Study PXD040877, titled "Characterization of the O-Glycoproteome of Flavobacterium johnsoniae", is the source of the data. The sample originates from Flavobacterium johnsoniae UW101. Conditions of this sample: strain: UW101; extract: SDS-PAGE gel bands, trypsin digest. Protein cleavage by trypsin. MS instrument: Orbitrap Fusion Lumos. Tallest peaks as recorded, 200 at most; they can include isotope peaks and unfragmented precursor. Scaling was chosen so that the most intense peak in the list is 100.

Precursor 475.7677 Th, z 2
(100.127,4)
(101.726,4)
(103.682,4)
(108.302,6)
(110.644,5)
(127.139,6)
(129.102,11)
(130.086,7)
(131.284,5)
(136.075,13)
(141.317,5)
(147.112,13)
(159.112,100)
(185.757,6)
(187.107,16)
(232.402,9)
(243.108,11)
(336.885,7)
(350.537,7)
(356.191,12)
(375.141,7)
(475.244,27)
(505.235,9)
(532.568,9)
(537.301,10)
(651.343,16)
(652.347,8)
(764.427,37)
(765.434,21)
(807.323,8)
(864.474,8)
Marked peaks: [(129.102, "y1-H2O+"), (130.086, "y1-NH3+"), (136.075, "Imm-Y"), (147.112, "y1+"), (159.112, "a2+"), (187.107, "b2+"), (243.108, "int. NQ"), (356.191, "int. INQ"), (505.235, "int. NQYV"), (537.301, "y4+"), (651.343, "y5+"), (652.347, "y5+ 13C"), (764.427, "y6+"), (765.434, "y6+ 13C")]
Likeliest peptide: SVINQYVK
Match probability: 98%
Modifications: none; Cleavages seen: 4 of 7; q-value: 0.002; From protein: Transcriptional regulator, MerR family (Fjoh_0056, A5FNX1); Residues: 247-254; Protein's organism: Flavobacterium johnsoniae